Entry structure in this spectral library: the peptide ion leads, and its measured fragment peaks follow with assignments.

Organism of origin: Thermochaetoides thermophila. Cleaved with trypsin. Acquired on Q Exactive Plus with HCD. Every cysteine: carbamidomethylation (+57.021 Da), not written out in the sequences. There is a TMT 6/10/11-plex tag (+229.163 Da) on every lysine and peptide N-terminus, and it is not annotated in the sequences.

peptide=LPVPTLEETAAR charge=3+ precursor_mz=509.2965
102.05,2 <imm(E)>
110.07,6
120.08,8
153.10,2
158.09,3 <y1-NH3>
159.09,1
169.13,2 <PV-CO internal>
171.11,7 <PT-CO internal>
173.09,1 <TA internal>
173.46,3
173.47,4
175.12,10 <y1>
181.10,8 <PT-H2O internal>
197.13,5 <PV internal>
199.11,6 <PT internal>
206.66,3
213.09,1
215.14,3 <TL internal>
220.66,6
225.12,1 <LE-H2O internal>
229.13,3 <y2-NH3>
230.17,10 <cleaved tag>
234.15,2
243.13,4 <LE internal>
246.16,6 <y2>
248.18,4
255.16,2
256.19,2
259.09,2 <EE internal>
266.19,5
288.18,1
294.18,2 <PVP internal>
300.17,2 <y3-NH3>
315.26,6 <a1>
317.19,7 <y3>
318.72,1
330.71,3
334.17,1
342.13,1
343.25,59 <b1>
346.24,1
360.24,2
369.24,2
373.24,3
374.21,1
375.69,1
376.27,8
396.32,2
401.21,2 <y4-NH3>
402.78,8
408.22,1
413.17,2
415.76,2
416.78,2
418.24,20 <y4>
423.22,1
440.31,14 <b2>
441.23,2 <PTLE internal>
456.34,1
458.29,5
463.74,1
481.30,1
489.36,2
490.32,6
494.26,4 <y9^2+>
500.81,10
503.63,2
511.38,20 <a3>
513.36,3
529.27,5 <y5-H2O>
538.37,3
539.37,100 <b3>
547.28,33 <y5>
619.36,1
631.32,1
637.39,1
640.30,1
658.32,8 <y6-H2O>
674.35,1
676.32,50 <y6>
693.45,4
709.48,4 <a5>
719.46,18 <b5-H2O>
736.46,2
737.48,21 <b5>
767.37,1
771.40,1 <y7-H2O>
789.41,29 <y7>
846.43,1
850.56,3 <b6>
856.41,1
872.45,4 <y8-H2O>
882.43,2
890.46,18 <y8>
900.44,15
926.55,1
969.50,10 <y9-H2O>
987.51,9 <y9>
1055.59,2
1124.56,2
Confidence in the match: 99%

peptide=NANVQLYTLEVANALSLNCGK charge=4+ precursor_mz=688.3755
101.07,5 <imm(Q)>
102.05,4 <imm(E)>
120.08,13
136.08,32 <imm(Y)>
173.13,5 <LS-CO internal>
173.46,11
173.47,14
186.09,10 <AN internal>
187.14,6 <TL-CO internal>
201.12,10 <LS internal>
211.14,4
215.14,9 <TL internal>
228.13,6 <VQ internal>
230.17,15 <cleaved tag>
243.13,9 <LE internal>
247.11,4
248.18,4
257.12,9 <ANA internal>
265.15,7
285.15,4 <ANV internal>
292.17,7
297.17,7 <y3^2+>
314.68,26
323.20,6
344.18,7 <TLE internal>
354.19,5 <y4^2+>
356.19,4 <VANA internal>
360.19,14
370.20,7
376.27,36 <y1>
378.71,17
415.25,7 <b2>
433.30,65 <y2>
435.25,28
467.22,5
473.33,6
485.23,4
491.30,6
505.32,12
507.24,5 <YTLE internal>
516.79,9
529.29,49 <b3>
558.30,19
562.34,9
567.31,18
577.35,8
589.39,6
593.33,56 <y3>
598.32,4
599.37,6
600.37,9 <a4>
600.85,5
614.85,17
628.36,35 <b4>
633.38,5
675.42,6
679.37,8
690.34,16 <y4-NH3>
693.38,6
706.37,5
707.37,67 <y4>
718.34,6
724.42,18
728.42,5 <a5>
728.90,4
750.40,10
755.42,5
756.42,100 <b5>
780.44,4
788.50,4
802.45,8
803.43,9 <y5-NH3>
811.46,5
820.45,25 <y5>
837.51,9
856.96,7
865.97,14
869.50,67 <b6>
885.56,9
886.48,9
889.47,5 <y6-H2O>
890.46,13 <y6-NH3>
907.49,63 <y6>
924.02,8
966.55,10
981.55,5
999.56,5
1003.55,4 <y7-NH3>
1004.56,4
1010.05,4
1020.57,18 <y7>
1030.56,10
1032.56,21 <b7>
1091.61,10 <y8>
1095.59,8
1115.61,15 <b8-H2O>
1133.61,11 <b8>
1205.64,7 <y9>
1276.69,10 <y10>
1375.74,7 <b10>
Confidence in the match: 99%

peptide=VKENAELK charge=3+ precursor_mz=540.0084
110.07,1
135.00,1
155.13,1
156.12,1
173.15,3
173.47,2
186.15,1
222.16,1
230.17,23 <cleaved tag>
248.18,2
301.24,3 <a1>
329.24,5 <b1>
329.75,2
343.75,4 <b2^2+>
376.28,11 <y1>
394.28,4
408.27,10 <b3^2+>
416.79,2
451.30,3
465.29,12 <b4^2+>
468.78,1
486.82,6
489.36,11 <y2>
500.81,6 <b5^2+>
516.65,2
532.38,1
534.01,7 <prec-H2O^3+>
534.34,21 <prec-NH3^3+>
551.34,5
564.83,1
565.33,18 <b6^2+>
581.83,1
600.39,1 <y3-H2O>
607.88,1
618.40,7 <y3>
621.88,7 <b7^2+>
630.88,5
645.40,11 <y7^2+>
654.40,1
655.39,1
661.43,1
689.44,6 <y4>
694.93,12
721.94,2
722.44,4
722.94,5
723.44,9
730.45,9
730.95,42
731.45,46
731.95,73
732.45,100
745.95,2
746.45,2
746.95,2
786.46,1 <y5-NH3>
803.48,5 <y5>
932.53,3 <y6>
975.55,1
1129.66,2 <b6>
1135.66,1
1307.79,1
1309.78,1
Confidence in the match: 99%